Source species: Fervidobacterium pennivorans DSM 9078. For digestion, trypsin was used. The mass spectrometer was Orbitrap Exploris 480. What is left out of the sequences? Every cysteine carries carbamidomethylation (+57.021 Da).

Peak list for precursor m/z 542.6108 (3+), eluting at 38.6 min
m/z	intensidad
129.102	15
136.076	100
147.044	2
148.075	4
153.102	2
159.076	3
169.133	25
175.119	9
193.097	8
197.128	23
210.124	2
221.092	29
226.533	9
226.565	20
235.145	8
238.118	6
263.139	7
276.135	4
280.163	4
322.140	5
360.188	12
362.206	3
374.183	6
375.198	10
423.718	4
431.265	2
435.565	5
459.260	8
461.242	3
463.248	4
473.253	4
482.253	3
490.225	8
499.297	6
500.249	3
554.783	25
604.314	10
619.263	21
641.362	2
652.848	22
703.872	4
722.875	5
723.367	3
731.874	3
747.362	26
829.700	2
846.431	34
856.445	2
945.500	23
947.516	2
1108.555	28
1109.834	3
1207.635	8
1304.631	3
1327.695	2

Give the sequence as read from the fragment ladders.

The precursor at m/z 542.6108, charge 3+, has a neutral mass of 1624.811 Da.

y ions read from the C-terminal end; the starting point is water plus a proton (19.018):
y1 175.119: +156.101 = R
y3 375.198: +200.079 = tentatively A + E, order unknown
y4 490.225: +115.027 = D
y5 619.263: +129.038 = E
y6 747.362: +128.099 = K
y7 846.431: +99.069 = V
y8 945.500: +99.069 = V
y9 1108.555: +163.055 = Y
y10 1207.635: +99.080 = V
Final y -> MH+: 418.18 = an open gap

b series | from N-terminus | start H+ (1.007):
b2 221.092: +220.085 = tentatively G + Y, order unknown
b3 322.140: +101.048 = T

Across the two ladders, b 322.140 to the complement of y 1207.635: 97.05 = P

Sequence with mass gaps: [gap 220.085]TPVYVVKED[gap 200.079]R.

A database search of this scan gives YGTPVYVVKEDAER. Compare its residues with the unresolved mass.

220.085: YG, 220.085 by calculation
200.079: AE, 200.080 by calculation
Peptide mass: 1624.810 Da (calculated).

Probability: 0.99
Annotated peaks: {"175.12": "y1 +R", "375.20": "y3 +AE", "490.23": "y4 +D", "619.26": "y5 +E", "747.36": "y6 +K", "374.18": "y6^2", "846.43": "y7 +V", "423.72": "y7^2", "945.50": "y8 +V", "473.25": "y8^2", "1108.56": "y9 +Y", "554.78": "y9^2", "1207.64": "y10 +V", "604.31": "y10^2", "652.85": "y11^2 +P", "435.57": "y11^3", "731.87": "y13^2 +GT", "221.09": "b2 +YG", "322.14": "b3 +T", "722.88": "y13-H2O^2", "723.37": "y13-NH3^2", "500.25": "b5-H2O", "193.10": "a2", "159.08": "internal-GT", "169.13": "internal-PV-CO", "197.13": "internal-PV", "235.15": "internal-VY-CO", "263.14": "internal-VY", "360.19": "internal-PVY", "362.21": "internal-VYV", "459.26": "internal-PVYV", "461.24": "internal-TPVY", "136.08": "imm Y"}